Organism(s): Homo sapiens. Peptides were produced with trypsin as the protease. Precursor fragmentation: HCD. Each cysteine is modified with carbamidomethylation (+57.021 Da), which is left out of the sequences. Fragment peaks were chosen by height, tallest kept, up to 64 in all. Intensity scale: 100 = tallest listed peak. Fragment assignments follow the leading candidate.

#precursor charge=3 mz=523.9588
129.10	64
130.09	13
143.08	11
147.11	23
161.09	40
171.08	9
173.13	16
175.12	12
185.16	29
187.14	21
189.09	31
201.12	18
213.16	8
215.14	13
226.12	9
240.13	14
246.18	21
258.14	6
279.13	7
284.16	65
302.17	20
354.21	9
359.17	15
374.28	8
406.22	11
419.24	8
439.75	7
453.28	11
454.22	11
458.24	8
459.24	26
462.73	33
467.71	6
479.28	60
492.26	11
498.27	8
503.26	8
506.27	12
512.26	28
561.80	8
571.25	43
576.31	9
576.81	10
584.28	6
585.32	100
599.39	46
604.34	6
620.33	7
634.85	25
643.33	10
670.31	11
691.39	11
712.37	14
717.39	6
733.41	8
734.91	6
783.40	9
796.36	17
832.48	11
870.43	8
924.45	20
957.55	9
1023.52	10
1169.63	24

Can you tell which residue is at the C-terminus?
It is lysine (K).

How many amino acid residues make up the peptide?
Length: 14 residues.

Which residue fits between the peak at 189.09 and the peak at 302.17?
A difference of 113.08 is observed; it matches leucine or isoleucine (L/I), residue mass 113.08.

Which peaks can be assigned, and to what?
147.11 -> y1 +K | 246.18 -> y2 +V | 374.28 -> y3 +K | 599.39 -> y5 +PQ | 957.55 -> y8 +SRD | 479.28 -> y8^2+ | 1169.63 -> y10 +PD | 585.32 -> y10^2+ | 634.85 -> y11^2+ +V | 691.39 -> y12^2+ +L | 734.91 -> y13^2+ +S | 189.09 -> b2 +TS | 302.17 -> b3 +L | 712.37 -> b13^2+ | 129.10 -> y1-H2O | 130.09 -> y1-NH3 | 576.31 -> y10-H2O^2+ | 576.81 -> y10-NH3^2+ | 171.08 -> b2-H2O | 284.16 -> b3-H2O | 161.09 -> a2 | 173.13 -> internal SL-CO | 185.16 -> internal LV-CO | 201.12 -> internal SL | 213.16 -> internal LV | 226.12 -> internal PQ | 354.21 -> internal PQK | 359.17 -> internal DSR | 453.28 -> internal PQKV | 571.25 -> internal PDSRD

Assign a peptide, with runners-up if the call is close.
1. TSLVPDSRDPQKVK | 0.99

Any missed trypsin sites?
missed=2; after R8 and K12.

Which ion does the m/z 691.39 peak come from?
m/z 691.39 is identified as y12^2+, representing the last 12 residues (LVPDSRDPQKVK), charge 2+.

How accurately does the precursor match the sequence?
The m/z should be 523.9580 in theory, so the error is +1.5 ppm.